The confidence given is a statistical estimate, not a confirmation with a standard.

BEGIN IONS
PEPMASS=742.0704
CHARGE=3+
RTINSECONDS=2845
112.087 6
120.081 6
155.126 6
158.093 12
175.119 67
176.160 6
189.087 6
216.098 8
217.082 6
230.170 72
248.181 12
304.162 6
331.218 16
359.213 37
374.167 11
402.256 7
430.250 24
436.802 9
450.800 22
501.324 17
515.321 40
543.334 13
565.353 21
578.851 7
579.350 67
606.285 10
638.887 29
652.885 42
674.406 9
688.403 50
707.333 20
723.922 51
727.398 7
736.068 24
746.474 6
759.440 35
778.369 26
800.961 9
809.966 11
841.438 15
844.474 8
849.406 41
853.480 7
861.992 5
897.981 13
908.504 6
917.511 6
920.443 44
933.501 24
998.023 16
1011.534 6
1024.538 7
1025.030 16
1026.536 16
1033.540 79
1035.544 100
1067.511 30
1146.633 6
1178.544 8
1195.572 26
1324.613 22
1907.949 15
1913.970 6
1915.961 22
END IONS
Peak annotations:
- y1, 175.119
- y2, 304.162
- y5, 606.285
- y6, 707.333
- y7, 778.369
- y8, 849.406
- y9, 920.443
- y10, 1067.511
- y11, 1195.572
- y12, 1324.613
- y13^2+, 841.438
- y14^2+, 897.981
- y15^2+, 933.501
- b1, 359.213
- b2, 430.250
- b3, 543.334
- b4^2+, 450.800
- b5^2+, 515.321
- b6^2+, 579.350
- b7^2+, 652.885
- b8^2+, 688.403
- b9^2+, 723.922
- b10^2+, 759.440
- b11^2+, 809.966
- b12^2+, 853.480
- b13^2+, 917.511
- y1-17, 158.093
- y3-17, 374.167
- y11-17, 1178.544
- b11-18^2+, 800.961
- b12-18^2+, 844.474
- b13-18^2+, 908.504
- a1, 331.218
- a2, 402.256
- parent-18^3+, 736.068
- internal TS, 189.087
- internal SQ, 216.098
- internal SE, 217.082
- Imm-R-17, 112.087
- Imm-F, 120.081
- intact tag, 230.170
Possible peptides:
1. [+229.1629]-EALK[+229.1629]EQFAAATSQSER | 0.99
Modified residues: a TMT 6/10/11-plex tag on the N-terminus and a TMT 6/10/11-plex tag on K4; Chemical formula: C90[13C]8H160N24[15N]2O32; Precursor error: -0.3 ppm; Explained intensity: 69%; Bond coverage: 15 of 15; Observed mass: 2223.189 Da; Order not shown by the fragments: none

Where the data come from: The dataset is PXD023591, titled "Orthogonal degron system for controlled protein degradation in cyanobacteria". The biological material was derived from Synechococcus elongatus PCC 7942 = FACHB-805. The peptides result from digestion with trypsin.